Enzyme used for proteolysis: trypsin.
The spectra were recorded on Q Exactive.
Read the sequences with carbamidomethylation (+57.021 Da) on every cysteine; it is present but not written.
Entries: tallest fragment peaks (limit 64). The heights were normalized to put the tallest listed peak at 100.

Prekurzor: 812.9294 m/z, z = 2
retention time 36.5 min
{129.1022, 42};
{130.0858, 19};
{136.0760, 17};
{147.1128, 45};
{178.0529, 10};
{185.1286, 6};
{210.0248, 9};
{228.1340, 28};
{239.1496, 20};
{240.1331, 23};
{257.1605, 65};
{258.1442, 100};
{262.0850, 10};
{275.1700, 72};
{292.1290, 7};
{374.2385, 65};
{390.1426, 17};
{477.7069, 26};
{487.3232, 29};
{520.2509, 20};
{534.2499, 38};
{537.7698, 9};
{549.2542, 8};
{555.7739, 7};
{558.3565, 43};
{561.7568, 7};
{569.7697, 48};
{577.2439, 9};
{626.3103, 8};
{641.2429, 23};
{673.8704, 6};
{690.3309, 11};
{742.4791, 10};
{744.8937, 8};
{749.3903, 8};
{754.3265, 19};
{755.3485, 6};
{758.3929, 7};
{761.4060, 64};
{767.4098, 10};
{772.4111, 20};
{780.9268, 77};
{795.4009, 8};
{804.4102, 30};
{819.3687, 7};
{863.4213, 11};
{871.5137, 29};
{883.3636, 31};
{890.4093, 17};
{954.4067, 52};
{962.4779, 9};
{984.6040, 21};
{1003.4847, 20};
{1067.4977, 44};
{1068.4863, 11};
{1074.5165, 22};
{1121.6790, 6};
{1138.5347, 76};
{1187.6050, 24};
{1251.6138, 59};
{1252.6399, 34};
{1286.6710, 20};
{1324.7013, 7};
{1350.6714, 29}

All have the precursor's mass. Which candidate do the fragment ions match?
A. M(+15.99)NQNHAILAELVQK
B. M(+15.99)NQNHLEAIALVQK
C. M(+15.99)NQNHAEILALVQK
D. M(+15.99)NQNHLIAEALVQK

Best fit: B

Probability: 0.99
Marked peaks: y1-H2O 129.1022, y1-NH3 130.0858, y1 147.1128, int(AI) 185.1286, int(VQ) 228.1340, y2-H2O 257.1605, y2-NH3 258.1442, b2 262.0850, y2 275.1700, y3 374.2385, b3 390.1426, b8²⁺ 477.7069, y4 487.3232, b9²⁺ 534.2499, y5 558.3565, b10²⁺ 569.7697, b5-CH4SO 577.2439, b11²⁺ 626.3103, b5 641.2429, y12-NH3²⁺ 673.8704, b6-CH4SO 690.3309, y7 742.4791, b6 754.3265, precursor-CH4SO²⁺ 780.9268, precursor-NH3²⁺ 804.4102, b7-CH4SO 819.3687, y8 871.5137, b7 883.3636, b8-CH4SO 890.4093, b8 954.4067, y9 984.6040, b9 1067.4977, b10 1138.5347, b11-CH4SO 1187.6050, b11 1251.6138, b12 1350.6714